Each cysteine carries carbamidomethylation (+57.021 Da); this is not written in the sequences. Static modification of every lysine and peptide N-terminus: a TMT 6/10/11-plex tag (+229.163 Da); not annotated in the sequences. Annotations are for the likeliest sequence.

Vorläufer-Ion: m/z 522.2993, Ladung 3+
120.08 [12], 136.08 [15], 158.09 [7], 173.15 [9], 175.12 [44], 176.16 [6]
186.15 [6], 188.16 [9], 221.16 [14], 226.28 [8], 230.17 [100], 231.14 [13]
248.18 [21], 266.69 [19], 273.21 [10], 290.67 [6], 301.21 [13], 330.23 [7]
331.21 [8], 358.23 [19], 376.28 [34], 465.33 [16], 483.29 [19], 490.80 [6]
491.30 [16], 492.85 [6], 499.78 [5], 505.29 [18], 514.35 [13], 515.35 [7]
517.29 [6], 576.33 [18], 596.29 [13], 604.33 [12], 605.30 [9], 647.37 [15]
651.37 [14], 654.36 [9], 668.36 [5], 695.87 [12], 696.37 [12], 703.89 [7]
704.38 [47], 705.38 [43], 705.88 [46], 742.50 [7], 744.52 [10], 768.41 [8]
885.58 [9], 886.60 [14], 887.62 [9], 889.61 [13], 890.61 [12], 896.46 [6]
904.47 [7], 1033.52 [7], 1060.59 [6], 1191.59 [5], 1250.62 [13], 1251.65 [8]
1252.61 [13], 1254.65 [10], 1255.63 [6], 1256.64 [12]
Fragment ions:
imm. F	120.08
y1-NH3	158.09
y1	175.12
whole tag	230.17
y2^2	266.69
a1	330.23
y3^2	331.21
b1	358.23
b2	505.29
y2-NH3	515.35
b3	576.33
y8^2	604.33
b4	647.37
b6	904.47
b7	1033.52
y7	1060.59
Ranking:
#1 QFAAQEEKR [confident]
Modified residues: only the fixed ones; Formula: C63[13C]8H115N17[15N]2O20; Mass error: -0.9 ppm; Explained intensity: 33%; Bond coverage: 7 of 8; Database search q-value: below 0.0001; Species: Homo sapiens; Measured neutral mass: 1563.876 Da

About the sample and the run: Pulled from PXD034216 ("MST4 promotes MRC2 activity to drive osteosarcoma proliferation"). The sample derives from Homo sapiens. Sample conditions: strain: SaOS-2; material: osteosarcoma cells; tmt mix: MST4 overexpression and empty vector control, three replicates each. Peptides were generated by digestion with trypsin. Mass spectrometer Orbitrap Fusion, fragmentation HCD.